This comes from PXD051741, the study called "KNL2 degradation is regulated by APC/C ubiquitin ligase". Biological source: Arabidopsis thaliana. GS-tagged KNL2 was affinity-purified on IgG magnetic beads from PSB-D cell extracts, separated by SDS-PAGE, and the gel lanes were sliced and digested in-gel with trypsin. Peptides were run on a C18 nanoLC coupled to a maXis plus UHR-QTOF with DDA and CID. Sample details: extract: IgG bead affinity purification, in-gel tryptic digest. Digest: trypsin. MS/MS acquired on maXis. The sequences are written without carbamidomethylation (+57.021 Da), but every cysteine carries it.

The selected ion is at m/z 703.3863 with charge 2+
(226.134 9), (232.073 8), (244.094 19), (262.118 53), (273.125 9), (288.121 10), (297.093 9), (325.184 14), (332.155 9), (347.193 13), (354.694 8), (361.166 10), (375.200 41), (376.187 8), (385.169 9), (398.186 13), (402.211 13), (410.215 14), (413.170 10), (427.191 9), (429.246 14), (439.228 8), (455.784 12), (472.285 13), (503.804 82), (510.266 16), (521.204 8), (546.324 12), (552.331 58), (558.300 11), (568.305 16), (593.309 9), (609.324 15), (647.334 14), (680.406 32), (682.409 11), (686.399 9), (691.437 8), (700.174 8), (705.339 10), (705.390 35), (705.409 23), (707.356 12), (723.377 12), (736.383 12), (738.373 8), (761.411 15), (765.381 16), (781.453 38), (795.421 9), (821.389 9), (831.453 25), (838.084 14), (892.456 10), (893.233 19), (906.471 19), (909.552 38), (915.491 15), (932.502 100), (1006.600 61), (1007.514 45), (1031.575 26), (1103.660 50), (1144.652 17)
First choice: FNLVTALSNVEAK
Reliability: secure
Could also be: none in contention
Chemical formula: C63H104N16O20 | Calculated monoisotopic mass: 1404.7613 Da | Matched intensity: 23% | Bond coverage: 6 of 12 | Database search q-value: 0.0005 | Neutral mass: 1404.758 Da | Residues whose order the peaks leave open: F1-N2, A6-L7, S8-V10, E11-K13
Fragment annotation: 262.12 [b2+], 347.19 [y3+], 375.20 [b3+], 647.33 [y6+], 831.45 [y8+], 932.50 [y9+], 1031.58 [y10+], 1144.65 [y11+]
Further peaks fit a co-eluting peptide: LSVPPPLNLPSLR/2 at m/z 701.92, with 472.29 [y4+], 909.55 [y8+], 1006.60 [y9+], 1103.66 [y10+]